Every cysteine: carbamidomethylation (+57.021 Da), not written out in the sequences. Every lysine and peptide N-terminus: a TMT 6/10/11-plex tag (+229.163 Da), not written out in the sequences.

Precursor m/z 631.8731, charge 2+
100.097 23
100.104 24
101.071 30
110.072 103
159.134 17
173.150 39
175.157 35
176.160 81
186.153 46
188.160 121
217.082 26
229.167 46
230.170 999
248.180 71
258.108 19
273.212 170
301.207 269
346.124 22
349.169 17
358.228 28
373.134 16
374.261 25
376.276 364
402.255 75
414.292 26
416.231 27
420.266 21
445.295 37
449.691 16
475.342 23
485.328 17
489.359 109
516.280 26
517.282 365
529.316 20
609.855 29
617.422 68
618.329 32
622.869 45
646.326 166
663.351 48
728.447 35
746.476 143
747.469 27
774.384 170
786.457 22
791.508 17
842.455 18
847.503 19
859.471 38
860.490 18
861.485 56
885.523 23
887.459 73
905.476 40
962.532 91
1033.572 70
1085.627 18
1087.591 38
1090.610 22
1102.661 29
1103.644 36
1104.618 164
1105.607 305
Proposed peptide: ATDEQLK, probability 0.99
Mods: only the fixed ones; Chemical formula: C49[13C]8H97N11[15N]2O18; Theoretical neutral mass: 1261.7284 Da; Explained intensity: 63%; Cleavages seen: 6 of 6; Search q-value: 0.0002; Organism: Canis lupus; Neutral mass: 1261.732 Da; Stretches of unproven order: none
Peak assignments: 376.276: y1, 489.359: y2, 617.422: y3, 861.485: y5, 962.532: y6, 301.207: b1, 402.255: b2, 517.282: b3, 646.326: b4, 774.384: b5, 887.459: b6, 728.447: y4-H2O, 273.212: a1, 374.261: a2, 618.329: a4, 859.471: a6, 622.869: prec-H2O 2+, 217.082: TD internal, 258.108: EQ internal, 346.124: TDE internal, 373.134: DEQ internal, 101.071: Imm-Q, 230.170: tag ion

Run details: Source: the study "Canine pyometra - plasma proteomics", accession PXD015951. Sample from Canis lupus familiaris. The sample: material: blood plasma. Digestion was done with trypsin. Measurements were performed with Q Exactive Plus as the instrument.